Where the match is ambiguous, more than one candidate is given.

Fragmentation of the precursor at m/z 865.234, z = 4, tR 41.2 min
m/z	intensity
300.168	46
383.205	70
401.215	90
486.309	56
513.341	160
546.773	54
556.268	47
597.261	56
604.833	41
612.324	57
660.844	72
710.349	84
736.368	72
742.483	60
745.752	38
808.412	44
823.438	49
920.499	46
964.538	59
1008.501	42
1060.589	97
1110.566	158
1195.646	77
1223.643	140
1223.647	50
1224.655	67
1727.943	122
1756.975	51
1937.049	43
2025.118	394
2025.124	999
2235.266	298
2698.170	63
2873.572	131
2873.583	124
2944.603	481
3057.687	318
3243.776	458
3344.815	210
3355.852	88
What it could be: {"ITWLAESTHALPIPAVC[Carbamidomethyl]VTYEHLITKPVLGK": 0.90}
Formula: C161H257N39O43S
Theoretical neutral mass: 3456.8843 Da
Share of listed intensity explained: 63%
Bond coverage: 12 of 30
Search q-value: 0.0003
Order not fixed by the main ion series: E6-A10, A15-I24, T25-K26, P27-K31
Assigned peaks:
300.168	46	none
383.205	70	b_3-H2O
401.215	90	b_3
486.309	56	none
513.341	160	y_5
546.773	54	b_10-H2O++
556.268	47	none
597.261	56	none
604.833	41	none
612.324	57	b_11++
660.844	72	b_12++
710.349	84	none
736.368	72	none
742.483	60	y_7
745.752	38	y_20+++
808.412	44	none
823.438	49	none
920.499	46	y_16-NH3++
964.538	59	y_17++
1008.501	42	none
1060.589	97	y_19-H2O++
1110.566	158	b_10
1195.646	77	a_11
1223.643	140	b_11
1223.647	50	none
1224.655	67	b_11 isotope
1727.943	122	none
1756.975	51	none
1937.049	43	none
2025.118	394	y_18
2025.124	999	none
2235.266	298	y_20
2698.170	63	none
2873.572	131	y_26
2873.583	124	none
2944.603	481	y_27
3057.687	318	y_28
3243.776	458	y_29
3344.815	210	y_30
3355.852	88	none

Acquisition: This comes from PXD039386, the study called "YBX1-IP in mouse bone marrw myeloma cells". This one is from Mus musculus. Cell lysis, YBX1 immunoprecipitation, SDS-PAGE, in-gel reduction (DTT), alkylation (iodoacetamide) and trypsin digestion, peptide extraction with acetonitrile/formic acid; LC-MS/MS on Q Exactive HF. Cleavage enzyme: trypsin. Recorded with CID fragmentation (instrument: Q Exactive HF).